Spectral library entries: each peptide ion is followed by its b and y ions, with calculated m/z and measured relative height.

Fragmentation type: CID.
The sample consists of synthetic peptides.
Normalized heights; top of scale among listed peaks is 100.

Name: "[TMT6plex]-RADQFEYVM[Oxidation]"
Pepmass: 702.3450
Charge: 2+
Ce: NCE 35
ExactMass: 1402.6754
mzs: [265.122, 386.271, 424.235, 428.185, 488.756, 557.228, 570.288, 572.335, 619.822, 832.355, 847.462, 976.505, 1139.568, 1238.637]
intensities: [3, 2, 2, 3, 9, 2, 27, 33, 100, 7, 3, 10, 11, 12]
label: ["y2", "b1", "b5(2+)", "y3", "b6(2+)", "y4", "b7(2+)", "b3", "b8(2+)", "y6", "b5", "b6", "b7", "b8"]

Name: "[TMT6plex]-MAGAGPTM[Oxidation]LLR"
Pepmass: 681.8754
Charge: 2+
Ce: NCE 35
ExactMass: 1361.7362
mzs: [288.203, 325.189, 361.211, 373.715, 401.287, 402.226, 432.248, 489.269, 548.323, 560.306, 617.328, 714.381, 746.423, 803.444, 815.428, 874.482, 931.503, 962.464, 1002.540, 1075.548, 1188.632]
intensities: [11, 8, 83, 3, 20, 2, 75, 55, 9, 57, 100, 8, 32, 30, 24, 72, 54, 48, 93, 40, 59]
label: ["y2", "y5(2+)", "b1", "y6(2+)", "y3", "y7(2+)", "b2", "b3", "y4", "b4", "b5", "b6", "y6", "y7", "b7", "y8", "y9", "b8", "y10", "b9", "b10"]

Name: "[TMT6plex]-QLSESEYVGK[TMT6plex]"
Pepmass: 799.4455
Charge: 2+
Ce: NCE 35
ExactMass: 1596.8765
mzs: [358.229, 376.276, 433.297, 471.313, 532.366, 558.345, 687.387, 695.429, 774.419, 824.472, 903.462, 911.504, 1040.546, 1066.525, 1127.578, 1165.594, 1222.615, 1240.662]
intensities: [74, 18, 93, 58, 48, 33, 72, 90, 23, 29, 79, 100, 20, 52, 99, 82, 21, 79]
label: ["b1", "y1", "y2", "b2", "y3", "b3", "b4", "y4", "b5", "y5", "b6", "y6", "y7", "b7", "y8", "b8", "b9", "y9"]

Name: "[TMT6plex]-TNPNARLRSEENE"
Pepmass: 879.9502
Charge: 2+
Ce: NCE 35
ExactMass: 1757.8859
mzs: [331.218, 442.251, 445.261, 520.189, 576.844, 607.221, 620.360, 656.357, 657.823, 684.881, 714.845, 727.394, 749.402, 763.322, 806.424, 883.495, 996.579, 1032.507, 1103.544, 1152.680, 1314.640, 1368.755]
intensities: [3, 2, 15, 1, 23, 4, 8, 11, 8, 46, 7, 19, 70, 6, 100, 1, 2, 2, 3, 2, 6, 1]
label: ["b1", "b6(2+)", "b2", "y4", "b8(2+)", "y5", "b9(2+)", "b4", "y11(2+)", "b10(2+)", "y12(2+)", "b5", "b11(2+)", "y6", "b12(2+)", "b6", "b7", "y8", "y9", "b8", "y11", "b10"]

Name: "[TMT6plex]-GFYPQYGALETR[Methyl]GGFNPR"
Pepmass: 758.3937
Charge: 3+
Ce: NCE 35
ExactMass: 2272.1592
mzs: [272.172, 287.192, 386.215, 409.225, 434.260, 459.749, 524.270, 533.283, 580.812, 590.305, 597.323, 616.331, 644.841, 647.326, 694.376, 726.373, 790.402, 813.927, 817.443, 822.435, 838.929, 842.438, 870.949, 918.490, 920.460, 944.483, 985.498, 993.995, 1001.505, 1042.520, 1050.031, 1113.557, 1226.641, 1355.683, 1456.731]
intensities: [8, 8, 3, 3, 24, 53, 3, 5, 1, 10, 75, 3, 10, 63, 5, 21, 4, 15, 4, 46, 86, 3, 7, 5, 39, 20, 16, 19, 100, 13, 18, 20, 7, 19, 2]
label: ["y2", "b1", "y3", "y7(2+)", "b2", "y8(2+)", "y9(2+)", "y4", "y10(2+)", "y5", "b3", "y11(2+)", "y12(2+)", "y6", "b4", "y13(2+)", "y14(2+)", "b12(2+)", "y7", "b5", "y15(2+)", "b13(2+)", "b14(2+)", "y8", "y16(2+)", "b15(2+)", "b6", "y17(2+)", "b16(2+)", "b7", "b17(2+)", "b8", "b9", "b10", "b11"]

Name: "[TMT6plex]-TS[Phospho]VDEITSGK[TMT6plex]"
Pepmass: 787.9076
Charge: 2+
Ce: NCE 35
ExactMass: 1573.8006
mzs: [331.218, 367.734, 376.276, 432.255, 433.297, 489.769, 498.216, 520.329, 539.303, 597.285, 621.377, 622.802, 712.312, 734.461, 841.354, 863.504, 954.438, 978.531, 1055.486, 1077.599, 1142.518, 1199.539, 1244.597]
intensities: [19, 5, 100, 3, 22, 19, 7, 43, 1, 9, 50, 7, 57, 87, 24, 80, 25, 70, 2, 68, 3, 11, 3]
label: ["b1", "y5(2+)", "y1", "y6(2+)", "y2", "y7(2+)", "b2", "y3", "y8(2+)", "b3", "y4", "y9(2+)", "b4", "y5", "b5", "y6", "b6", "y7", "b7", "y8", "b8", "b9", "y9"]

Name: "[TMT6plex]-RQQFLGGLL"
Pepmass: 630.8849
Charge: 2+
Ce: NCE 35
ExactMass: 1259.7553
mzs: [245.186, 302.207, 359.229, 386.271, 395.232, 451.774, 472.313, 480.285, 508.796, 514.330, 565.338, 619.381, 642.388, 747.440, 789.457, 875.499, 902.541, 959.562, 1016.584, 1129.668]
intensities: [2, 2, 2, 6, 5, 7, 5, 27, 61, 3, 100, 3, 3, 2, 5, 2, 5, 2, 8, 3]
label: ["y2", "y3", "y4", "b1", "b4(2+)", "b5(2+)", "y5", "b6(2+)", "b7(2+)", "b2", "b8(2+)", "y6", "b3", "y7", "b4", "y8", "b5", "b6", "b7", "b8"]

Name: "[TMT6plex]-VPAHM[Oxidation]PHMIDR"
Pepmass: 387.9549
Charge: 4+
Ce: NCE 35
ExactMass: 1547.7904
mzs: [175.119, 267.639, 290.146, 317.697, 329.239, 336.168, 339.183, 351.497, 375.176, 403.230, 407.527, 426.291, 458.212, 497.328, 508.271, 526.742, 534.270, 562.260, 573.791]
intensities: [31, 38, 19, 81, 50, 38, 50, 38, 12, 62, 12, 25, 69, 56, 100, 50, 50, 6, 12]
label: ["y1", "y4(2+)", "y2", "b4(2+)", "b1", "y5(2+)", "b7(3+)", "y8(3+)", "y9(3+)", "y3", "y10(3+)", "b2", "y7(2+)", "b3", "b7(2+)", "y8(2+)", "y4", "y9(2+)", "b8(2+)"]

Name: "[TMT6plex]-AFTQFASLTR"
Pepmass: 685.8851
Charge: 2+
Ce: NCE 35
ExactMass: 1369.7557
mzs: [274.164, 276.167, 301.207, 389.251, 448.276, 476.283, 535.785, 547.320, 549.323, 694.388, 822.447, 824.450, 895.488, 923.495, 982.520, 1070.563, 1095.604, 1196.651]
intensities: [2, 7, 51, 5, 62, 14, 3, 19, 26, 24, 26, 35, 50, 59, 48, 100, 22, 44]
label: ["y5(2+)", "y2", "b1", "y3", "b2", "y4", "y9(2+)", "y5", "b3", "y6", "y7", "b5", "b6", "y8", "b7", "y9", "b8", "b9"]

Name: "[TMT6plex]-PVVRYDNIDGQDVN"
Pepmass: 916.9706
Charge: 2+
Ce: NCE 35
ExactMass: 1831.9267
mzs: [426.291, 525.360, 537.301, 593.843, 651.356, 679.867, 681.461, 743.896, 801.410, 844.524, 850.944, 874.390, 959.551, 1073.594, 1186.678, 1301.705, 1486.785]
intensities: [1, 2, 3, 3, 77, 1, 2, 7, 100, 1, 47, 4, 21, 2, 4, 12, 1]
label: ["b2", "b3", "b7(2+)", "b8(2+)", "b9(2+)", "b10(2+)", "b4", "b11(2+)", "b12(2+)", "b5", "b13(2+)", "y8", "b6", "b7", "b8", "b9", "b11"]

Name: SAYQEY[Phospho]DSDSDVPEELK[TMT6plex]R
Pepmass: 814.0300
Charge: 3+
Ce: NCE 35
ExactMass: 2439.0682
mzs: [322.140, 323.234, 387.755, 450.198, 500.803, 532.377, 550.337, 579.241, 607.851, 645.461, 651.367, 708.880, 752.396, 774.503, 822.271, 903.546, 931.425, 937.298, 995.946, 1000.599, 1024.330, 1059.975, 1099.667, 1133.485, 1139.356, 1141.507, 1177.025, 1301.726, 1341.415, 1440.484]
intensities: [3, 3, 5, 3, 100, 3, 34, 5, 8, 3, 23, 12, 22, 16, 3, 3, 52, 5, 40, 5, 4, 3, 1, 5, 4, 5, 1, 3, 3, 9]
label: ["b3", "y3(2+)", "y4(2+)", "b4", "y6(2+)", "y2", "y7(2+)", "b5", "y8(2+)", "y3", "y9(2+)", "y10(2+)", "y11(2+)", "y4", "b6", "y5", "y13(2+)", "b7", "y14(2+)", "y6", "b8", "y15(2+)", "y7", "b17(2+)", "b9", "y16(2+)", "y17(2+)", "y9", "b11", "b12"]

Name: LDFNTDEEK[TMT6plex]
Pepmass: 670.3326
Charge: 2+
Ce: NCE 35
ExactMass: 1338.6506
mzs: [229.118, 375.198, 376.276, 482.743, 490.230, 505.318, 556.277, 591.277, 613.791, 634.361, 706.304, 749.388, 835.347, 850.436, 964.478, 1111.547]
intensities: [3, 5, 94, 3, 18, 80, 100, 30, 10, 68, 26, 90, 27, 63, 77, 6]
label: ["b2", "y4(2+)", "y1", "y6(2+)", "b4", "y2", "y7(2+)", "b5", "y8(2+)", "y3", "b6", "y4", "b7", "y5", "y6", "y7"]

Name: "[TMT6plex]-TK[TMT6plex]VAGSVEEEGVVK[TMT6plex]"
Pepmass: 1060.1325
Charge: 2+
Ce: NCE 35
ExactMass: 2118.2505
mzs: [331.218, 376.276, 475.344, 551.355, 559.319, 574.413, 615.877, 631.434, 666.864, 680.398, 688.476, 716.398, 744.919, 760.477, 773.430, 787.544, 822.964, 858.581, 872.498, 889.519, 895.027, 915.603, 1002.635, 1018.562, 1101.703, 1117.630, 1204.662, 1230.746, 1261.684, 1332.721, 1359.788, 1431.789, 1488.831, 1545.852, 1644.921, 1743.989, 1789.047]
intensities: [4, 91, 75, 4, 1, 11, 13, 100, 6, 30, 74, 5, 30, 64, 100, 89, 35, 73, 39, 60, 57, 27, 38, 55, 32, 27, 25, 74, 85, 95, 67, 34, 95, 32, 75, 89, 10]
label: ["b1", "y1", "y2", "b7(2+)", "y8(2+)", "y3", "b8(2+)", "y4", "y11(2+)", "b9(2+)", "b2", "y12(2+)", "b10(2+)", "y5", "b11(2+)", "b3", "b12(2+)", "b4", "b13(2+)", "y6", "y13(2+)", "b5", "b6", "y7", "b7", "y8", "y9", "b8", "y10", "y11", "b9", "y12", "b10", "b11", "b12", "b13", "y13"]

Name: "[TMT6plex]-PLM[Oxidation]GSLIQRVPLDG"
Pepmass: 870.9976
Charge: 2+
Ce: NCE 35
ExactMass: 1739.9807
mzs: [401.203, 440.307, 621.366, 656.373, 670.900, 775.968, 784.431, 833.482, 957.564, 1154.653]
intensities: [3, 3, 9, 3, 9, 9, 6, 100, 3, 3]
label: ["y4", "b2", "b9(2+)", "y6", "b10(2+)", "b12(2+)", "y7", "b13(2+)", "b7", "y11"]